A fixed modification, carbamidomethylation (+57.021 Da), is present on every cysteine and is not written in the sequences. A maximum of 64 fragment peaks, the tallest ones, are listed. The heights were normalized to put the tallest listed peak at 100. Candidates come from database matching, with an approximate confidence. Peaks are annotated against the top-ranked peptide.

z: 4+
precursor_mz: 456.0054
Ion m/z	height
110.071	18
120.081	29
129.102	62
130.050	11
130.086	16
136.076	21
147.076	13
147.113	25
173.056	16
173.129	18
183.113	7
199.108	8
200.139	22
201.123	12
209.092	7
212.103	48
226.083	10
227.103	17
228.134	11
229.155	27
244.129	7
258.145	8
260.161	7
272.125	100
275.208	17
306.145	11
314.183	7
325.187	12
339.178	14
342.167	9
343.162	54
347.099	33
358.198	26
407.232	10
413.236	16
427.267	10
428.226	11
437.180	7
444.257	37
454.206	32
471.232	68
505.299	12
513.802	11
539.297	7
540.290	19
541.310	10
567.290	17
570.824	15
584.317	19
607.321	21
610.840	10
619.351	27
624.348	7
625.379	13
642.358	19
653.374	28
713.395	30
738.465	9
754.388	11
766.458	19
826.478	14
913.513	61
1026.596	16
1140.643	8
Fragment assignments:
147.113,y1
275.208,y2
505.299,y4
642.358,y5
713.395,y6
826.478,y7
913.513,y8
1026.596,y9
513.802,y9(2+)
1140.643,y10
570.824,y10(2+)
619.351,y11(2+)
413.236,y11(3+)
129.102,y1-18
130.086,y1-17
624.348,y5-18
610.840,y11-17(2+)
325.187,int. IPN
110.071,immonium H
Interpretation: [Acetyl]-NKAN[Deamidated]IPNISIAHTEKK
Estimated probability: 0.50
Could also be: [Acetyl]-N[Deamidated]KANIPNISIAHTEKK (0.30); [Acetyl]-NKANIPNISIAHTEKK with an M+1 precursor (0.05)
Neutral mass: 1819.992 Da

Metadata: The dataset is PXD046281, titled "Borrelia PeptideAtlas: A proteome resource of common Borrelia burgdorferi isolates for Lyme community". The sample analysed here came from Borreliella burgdorferi. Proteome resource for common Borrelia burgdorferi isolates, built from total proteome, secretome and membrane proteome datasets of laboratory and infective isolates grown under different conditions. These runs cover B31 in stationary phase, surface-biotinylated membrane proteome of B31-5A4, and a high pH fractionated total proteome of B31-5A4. Sample conditions: run type: fraction series; strain: B31-5A4; extract: total proteome, high pH reversed-phase fractionation; fraction: fraction 4.